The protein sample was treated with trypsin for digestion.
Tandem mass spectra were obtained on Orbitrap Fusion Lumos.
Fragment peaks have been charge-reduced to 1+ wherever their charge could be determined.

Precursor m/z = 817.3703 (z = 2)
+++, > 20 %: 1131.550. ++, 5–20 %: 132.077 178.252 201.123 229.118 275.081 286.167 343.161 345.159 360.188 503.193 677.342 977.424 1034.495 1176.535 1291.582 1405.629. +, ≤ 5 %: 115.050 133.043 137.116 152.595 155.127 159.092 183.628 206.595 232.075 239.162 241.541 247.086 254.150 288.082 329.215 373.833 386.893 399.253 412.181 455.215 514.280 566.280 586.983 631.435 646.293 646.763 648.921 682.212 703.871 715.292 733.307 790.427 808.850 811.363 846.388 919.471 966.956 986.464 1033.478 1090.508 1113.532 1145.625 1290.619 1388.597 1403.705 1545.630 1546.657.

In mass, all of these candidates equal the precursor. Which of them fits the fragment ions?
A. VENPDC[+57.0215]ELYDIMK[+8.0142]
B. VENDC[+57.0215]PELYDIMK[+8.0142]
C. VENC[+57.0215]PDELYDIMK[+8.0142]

Answer: C
The number of matched b and y ions is 12 for A, 13 for B and 16 for C.

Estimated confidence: very high, 99%
What each peak is: {"y1": 155.127, "y2": 286.167, "y3": 399.253, "y4": 514.280, "y5": 677.342, "y6": 790.427, "y7": 919.471, "y8": 1034.495, "y9": 1131.550, "y9++": 566.280, "y10": 1291.582, "y10++": 646.293, "y11": 1405.629, "b2": 229.118, "b3": 343.161, "b4": 503.193, "y1-H2O": 137.116, "y9-H2O": 1113.532, "y11-NH3": 1388.597, "a2": 201.123, "p-NH3++": 808.850, "int(NC[+57.0215]-CO)": 247.086, "int(NC[+57.0215])": 275.081, "int(PDEL)": 455.215, "int(PDELYD)": 733.307, "immonium C(cam)": 133.043}